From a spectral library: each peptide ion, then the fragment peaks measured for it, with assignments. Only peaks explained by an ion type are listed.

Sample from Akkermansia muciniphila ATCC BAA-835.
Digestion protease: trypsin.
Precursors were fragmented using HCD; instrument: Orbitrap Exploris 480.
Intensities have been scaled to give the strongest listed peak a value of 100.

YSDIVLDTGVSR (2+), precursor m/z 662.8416
136.0755 48 Y immonium
175.1191 3 y1
185.1654 3 internal IV-CO
201.1232 10 internal DI-CO
203.0660 1 internal SD
213.1597 3 internal IV
223.1076 16 a2
229.1190 4 internal DI
233.0922 3 b2-H2O
245.1258 1 y2-NH3
251.1033 12 b2
262.1508 3 y2
316.1508 9 internal SDI
328.1864 4 internal DIV
348.1187 23 b3-H2O
366.1294 58 b3
415.2189 8 internal SDIV
418.2393 9 y4
451.2176 27 a4
479.2130 14 b4
519.2880 41 y5
550.2852 5 a5
560.2697 2 b5-H2O
578.2814 6 b5
616.3041 1 y6-H2O
617.2884 2 y6-NH3
634.3145 44 y6
729.3883 2 y7-H2O
730.3694 1 y7-NH3
747.3989 96 y7
828.4606 3 y8-H2O
846.4680 100 y8
959.5527 17 y9
1074.5782 30 y10
1161.6091 15 y11
Est. probability: 0.99

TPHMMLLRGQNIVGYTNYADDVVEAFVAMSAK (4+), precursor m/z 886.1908
110.0714 11 H immonium
120.0808 29 F immonium
129.1023 33 y1-H2O
136.0756 100 Y immonium
229.1176 10 internal VE
302.0992 10 internal ADD
305.1826 24 y3
436.2253 22 y4
465.1619 13 internal YADD
507.2604 32 y5
606.3297 24 y6
631.3110 9 b11-H2O++
640.3231 15 b11++
696.8676 29 b12++
697.3580 40 b18+++
746.4005 39 b13++
753.3981 41 y7
774.9109 36 b14++
856.4440 39 b15++
897.9718 13 b16-H2O++
906.9644 21 b16++
953.4772 79 y9
963.9918 53 b17++
1045.5255 19 b18++
1052.5449 80 y10
1151.6121 9 y11
1165.6063 9 b10
1196.0685 42 b21++
1266.6273 9 y12
1381.6700 14 y13
1491.7786 9 b13
Est. probability: 0.99

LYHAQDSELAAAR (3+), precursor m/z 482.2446
102.0548 15 E immonium
110.0711 10 H immonium
115.0863 4 internal AA-CO
136.0754 5 Y immonium
143.0813 3 internal AA
157.1334 3 internal LA-CO
158.0921 4 y1-NH3
175.1187 18 y1
185.1278 3 internal LA
194.6184 3 y4++
199.0708 4 internal SE-H2O
209.1032 4 internal HA
217.0812 4 internal SE
229.1295 7 y2-NH3
246.1556 9 y2
249.1594 3 a2
251.1600 3 y5++
298.1545 5 b5-H2O++
300.1660 5 y3-NH3
301.1288 5 internal YH
317.1926 37 y3
337.1592 2 internal HAQ
364.6745 5 b6++
371.2031 4 y4-NH3
388.2296 100 y4
396.2036 2 b3-H2O
399.1806 3 b7-H2O++
408.1870 3 b7++
414.2131 16 b3
452.1879 6 internal HAQD
463.7030 3 b8-H2O++
472.7086 2 b8++
485.2498 9 b4
500.2247 3 internal YHAQ
501.3134 58 y5
585.3129 2 a5
612.3476 6 y6-H2O
613.3074 9 b5
630.3557 14 y6
717.3886 4 y7
728.3345 14 b6
787.3733 2 a7
797.3565 10 b7-H2O
815.3672 12 b7
832.4193 2 y8
916.4175 5 a8
926.3983 13 b8-H2O
944.4099 27 b8
1057.4969 3 b9
Est. probability: 0.99